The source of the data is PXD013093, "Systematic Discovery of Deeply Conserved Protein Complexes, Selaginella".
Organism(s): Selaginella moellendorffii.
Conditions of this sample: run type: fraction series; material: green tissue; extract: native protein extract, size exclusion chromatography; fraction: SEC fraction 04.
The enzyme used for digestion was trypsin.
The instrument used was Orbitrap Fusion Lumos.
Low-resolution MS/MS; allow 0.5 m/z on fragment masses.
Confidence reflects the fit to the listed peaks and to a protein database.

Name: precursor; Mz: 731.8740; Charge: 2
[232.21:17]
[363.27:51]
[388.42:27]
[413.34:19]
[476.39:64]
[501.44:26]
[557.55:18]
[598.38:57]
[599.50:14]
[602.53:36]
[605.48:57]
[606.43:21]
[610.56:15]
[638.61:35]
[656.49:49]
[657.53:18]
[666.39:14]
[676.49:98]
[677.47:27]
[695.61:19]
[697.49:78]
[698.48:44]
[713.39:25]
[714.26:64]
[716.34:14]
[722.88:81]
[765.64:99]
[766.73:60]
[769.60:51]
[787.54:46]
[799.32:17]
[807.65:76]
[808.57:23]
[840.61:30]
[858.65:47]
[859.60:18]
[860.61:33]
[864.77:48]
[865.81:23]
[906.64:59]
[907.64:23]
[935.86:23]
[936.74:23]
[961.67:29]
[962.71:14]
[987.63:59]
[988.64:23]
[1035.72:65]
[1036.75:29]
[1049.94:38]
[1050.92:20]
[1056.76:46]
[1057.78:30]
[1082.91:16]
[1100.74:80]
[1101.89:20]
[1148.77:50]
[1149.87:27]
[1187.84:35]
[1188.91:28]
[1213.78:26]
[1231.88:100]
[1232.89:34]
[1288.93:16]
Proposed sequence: GGTVLEVMAELMGR (0.99)
Chemical formula: C61H107N17O20S2 | Mass error: +1.0 ppm | Matched intensity: 57% | Neutral mass: 1461.733 Da
Peak assignments: 1231.88 [b12] | 676.49 [y6] | 722.88 [precursor-H2O++] | 1100.74 [b11] | 807.65 [y7] | 1035.72 [y9] | 476.39 [y4] | 987.63 [b10] | 906.64 [y8] | 605.48 [y5] | 363.27 [y3] | 769.60 [b8-H2O] | 1148.77 [y10] | 656.49 [b7] | 858.65 [b9] | 787.54 [b8] | 1232.89 [b12 iso1] | 840.61 [b9-H2O] | 1036.75 [y9 iso1] | 677.47 [y6 iso1] | 1149.87 [y10 iso1] | 1213.78 [b12-H2O] | 808.57 [y7 iso1] | 907.64 [y8 iso1] | 988.64 [b10 iso1] | 606.43 [y5 iso1] | 1101.89 [b11 iso1] | 557.55 [b6] | 859.60 [b9 iso1] | 657.53 [b7 iso1] | 232.21 [y2] | 1288.93 [b13]